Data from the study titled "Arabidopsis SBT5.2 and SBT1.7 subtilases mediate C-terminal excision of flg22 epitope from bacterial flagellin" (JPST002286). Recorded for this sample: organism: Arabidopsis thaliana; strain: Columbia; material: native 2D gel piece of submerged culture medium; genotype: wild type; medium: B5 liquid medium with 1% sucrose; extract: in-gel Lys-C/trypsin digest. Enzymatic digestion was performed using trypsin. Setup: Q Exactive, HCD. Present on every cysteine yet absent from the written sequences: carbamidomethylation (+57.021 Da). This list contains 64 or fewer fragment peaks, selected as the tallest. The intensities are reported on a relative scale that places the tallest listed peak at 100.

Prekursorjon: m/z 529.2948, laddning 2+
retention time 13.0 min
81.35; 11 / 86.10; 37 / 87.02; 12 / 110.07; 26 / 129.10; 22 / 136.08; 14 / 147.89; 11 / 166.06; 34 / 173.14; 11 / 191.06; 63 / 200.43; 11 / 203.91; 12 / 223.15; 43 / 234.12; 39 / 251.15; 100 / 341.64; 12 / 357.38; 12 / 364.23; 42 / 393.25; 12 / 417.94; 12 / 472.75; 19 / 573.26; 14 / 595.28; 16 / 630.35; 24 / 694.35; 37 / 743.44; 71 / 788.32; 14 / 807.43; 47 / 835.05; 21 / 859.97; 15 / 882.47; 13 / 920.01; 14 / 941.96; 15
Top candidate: LHIVVM[+15.9949]SSR - confident, 99%
Modified residues: oxidation on M6
Molecular formula: C45H80N14O13S
Error: +0.0 ppm
Intensity explained: 54%
Backbone bonds with an ion: 4 of 8
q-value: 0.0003
From protein: Early nodulin-like protein 13 (ENODL13, Q8LC95)
Location: 122-130
Assignments:
| m/z | ion |
|---|---|
| 86.10 | imm(L/I) |
| 110.07 | imm(H) |
| 223.15 | a2 |
| 251.15 | b2 |
| 364.23 | b3 |
| 472.75 | y8²⁺ |
| 595.28 | y5 |
| 630.35 | y6-CH4SO |
| 694.35 | y6 |
| 743.44 | y7-CH4SO |
| 807.43 | y7 |